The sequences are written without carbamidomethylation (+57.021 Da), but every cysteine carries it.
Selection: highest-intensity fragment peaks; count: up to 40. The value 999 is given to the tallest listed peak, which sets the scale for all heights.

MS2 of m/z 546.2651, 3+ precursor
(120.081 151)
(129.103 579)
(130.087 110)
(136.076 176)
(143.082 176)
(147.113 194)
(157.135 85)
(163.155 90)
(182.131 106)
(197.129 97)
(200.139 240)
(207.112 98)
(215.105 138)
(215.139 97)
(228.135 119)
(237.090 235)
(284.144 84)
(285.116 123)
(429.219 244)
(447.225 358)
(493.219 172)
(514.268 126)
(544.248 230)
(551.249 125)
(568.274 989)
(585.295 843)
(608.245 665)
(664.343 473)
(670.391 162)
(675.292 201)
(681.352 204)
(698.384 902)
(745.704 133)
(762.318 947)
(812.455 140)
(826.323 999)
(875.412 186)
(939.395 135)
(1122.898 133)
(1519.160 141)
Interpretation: KVENNLISMDM(+15.99)NGR
Certainty: 90%
PTMs: oxidation on M11
Intensity explained: 63%
Observed mass: 1635.773 Da
Matched peaks: internal-NL-CO (200.139) | internal-NL (228.135) | b5-H2O++ (284.144) | y4-CH4SO+ (429.219) | y4+ (493.219) | y5-CH4SO+ (544.248) | b5-NH3+ (568.274) | b5+ (585.295) | y5+ (608.245) | a6+ (670.391) | y6-CH4SO+ (675.292) | b6-NH3+ (681.352) | b6+ (698.384) | y7-CH4SO+ (762.318) | y7+ (826.323) | y8+ (939.395)

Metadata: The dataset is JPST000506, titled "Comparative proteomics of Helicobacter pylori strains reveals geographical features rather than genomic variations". The study profiles the whole proteomes of 7 Helicobacter pylori strains by LC-MS/MS. It searches the data against a non-redundant tryptic peptide database built from 52 sequenced H. pylori genomes, so that strains without a sequenced genome can also be analysed. Strains are clustered by proteome profile and compared with genome-based clustering, and phosphorylation sites are identified. Recorded for this sample: organism: Helicobacter pylori. The sample was digested using trypsin.